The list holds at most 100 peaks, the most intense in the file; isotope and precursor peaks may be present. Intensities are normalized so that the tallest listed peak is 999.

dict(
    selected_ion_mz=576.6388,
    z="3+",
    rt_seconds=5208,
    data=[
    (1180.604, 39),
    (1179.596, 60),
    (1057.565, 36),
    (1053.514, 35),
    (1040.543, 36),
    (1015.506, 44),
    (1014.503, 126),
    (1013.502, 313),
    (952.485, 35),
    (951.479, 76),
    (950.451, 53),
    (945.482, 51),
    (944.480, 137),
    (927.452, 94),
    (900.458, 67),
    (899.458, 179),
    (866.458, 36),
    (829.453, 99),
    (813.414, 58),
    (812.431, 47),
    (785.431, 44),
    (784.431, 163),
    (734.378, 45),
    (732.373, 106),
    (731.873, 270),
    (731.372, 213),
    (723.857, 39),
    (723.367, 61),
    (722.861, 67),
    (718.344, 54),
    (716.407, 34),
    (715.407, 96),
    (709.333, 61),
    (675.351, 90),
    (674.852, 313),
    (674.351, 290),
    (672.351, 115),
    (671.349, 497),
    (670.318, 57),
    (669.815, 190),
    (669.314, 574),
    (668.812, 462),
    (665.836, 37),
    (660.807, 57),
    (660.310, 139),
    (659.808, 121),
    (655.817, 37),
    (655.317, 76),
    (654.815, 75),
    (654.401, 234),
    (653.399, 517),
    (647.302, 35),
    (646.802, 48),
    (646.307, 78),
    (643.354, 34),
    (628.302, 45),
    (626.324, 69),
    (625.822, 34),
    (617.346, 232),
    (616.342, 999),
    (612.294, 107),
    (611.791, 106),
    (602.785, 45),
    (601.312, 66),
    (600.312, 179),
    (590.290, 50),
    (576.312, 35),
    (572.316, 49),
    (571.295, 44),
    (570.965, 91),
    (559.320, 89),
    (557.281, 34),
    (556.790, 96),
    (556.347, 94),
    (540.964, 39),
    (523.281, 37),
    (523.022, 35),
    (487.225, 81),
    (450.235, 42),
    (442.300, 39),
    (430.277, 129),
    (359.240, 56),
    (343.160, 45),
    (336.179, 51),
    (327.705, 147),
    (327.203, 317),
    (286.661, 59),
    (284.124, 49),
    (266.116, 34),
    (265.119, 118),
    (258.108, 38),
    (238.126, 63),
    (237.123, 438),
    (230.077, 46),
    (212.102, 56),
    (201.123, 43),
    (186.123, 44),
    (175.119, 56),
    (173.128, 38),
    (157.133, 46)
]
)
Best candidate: TRDNIAIDNVGEALAR (confidence 0.99)
Chemical formula: C71H122N24O26 | Monoisotopic mass: 1726.8962 Da | Cleavages seen: 11 of 15 | From protein: Cobalt chelatase (CbiK) (cbiK, C0DC39) | Position in protein: 90-105 | Taxon: [Clostridium] asparagiforme | Observed mass: 1726.895 Da
Marked peaks:
175.119 y1
258.108 int. GEA
336.179 b6^2
343.160 int. DNI
359.240 y3
430.277 y4
450.235 b8^2
487.225 b4
556.790 b10^2
559.320 y5
570.965 p-17^3
571.295 p-17^3 isotope
572.316 a5
600.312 b5
601.312 b5 isotope
616.342 y6
617.346 y6 isotope
643.354 a6
671.349 b6
672.351 b6 isotope
715.407 y7
716.407 y7 isotope
784.431 b7
785.431 b7 isotope
812.431 y8-17
829.453 y8
899.458 b8
900.458 b8 isotope
927.452 y9-17
944.480 y9
945.482 y9 isotope
1013.502 b9
1014.503 b9 isotope
1015.506 b9 2nd isotope
1040.543 y10-17
1057.565 y10

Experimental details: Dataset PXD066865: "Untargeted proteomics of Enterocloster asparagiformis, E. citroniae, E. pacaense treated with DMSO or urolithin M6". Sample details: material: cell lysate; treatment: vehicle (DMSO); time: 4 h. Protease for the digest: trypsin. Measurements were performed with Orbitrap Fusion as the instrument.